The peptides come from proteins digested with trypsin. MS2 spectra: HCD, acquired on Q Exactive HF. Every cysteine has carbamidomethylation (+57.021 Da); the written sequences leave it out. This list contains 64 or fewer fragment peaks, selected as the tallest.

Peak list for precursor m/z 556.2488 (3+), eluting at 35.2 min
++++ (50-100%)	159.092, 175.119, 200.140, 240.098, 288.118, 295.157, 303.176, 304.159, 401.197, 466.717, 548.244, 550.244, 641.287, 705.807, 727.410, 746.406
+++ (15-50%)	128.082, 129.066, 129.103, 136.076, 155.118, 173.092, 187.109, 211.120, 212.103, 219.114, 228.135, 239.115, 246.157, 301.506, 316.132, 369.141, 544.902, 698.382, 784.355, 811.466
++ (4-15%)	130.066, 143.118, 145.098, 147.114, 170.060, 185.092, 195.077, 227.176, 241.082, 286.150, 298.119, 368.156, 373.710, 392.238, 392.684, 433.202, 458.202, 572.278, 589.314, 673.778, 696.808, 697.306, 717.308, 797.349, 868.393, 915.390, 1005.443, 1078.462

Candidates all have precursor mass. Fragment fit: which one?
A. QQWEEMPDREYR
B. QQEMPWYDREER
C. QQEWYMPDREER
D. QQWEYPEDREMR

Candidate C. In terms of matched b and y ions, the counts are 3 for A, 7 for B, 9 for C and 4 for D.

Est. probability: 99%
Matched peaks: 175.119 = y1 | 304.159 = y2 | 433.202 = y3 | 295.157 = y4^2+ | 401.197 = y6^2+ | 466.717 = y7^2+ | 548.244 = y8^2+ | 641.287 = y9^2+ | 705.807 = y10^2+ | 286.150 = y2-H2O | 572.278 = y4-NH3 | 784.355 = y6-NH3 | 392.684 = y6-NH3^2+ | 915.390 = y7-NH3 | 458.202 = y7-NH3^2+ | 1078.462 = y8-NH3 | 696.808 = y10-H2O^2+ | 239.115 = b2-H2O | 240.098 = b2-NH3 | 368.156 = b3-H2O | 369.141 = b3-NH3 | 717.308 = b5-H2O | 673.778 = b10-NH3^2+ | 550.244 = p-H2O^3+ | 136.076 = immonium Y | 159.092 = immonium W | 697.306 = y10-H2O^2+ iso1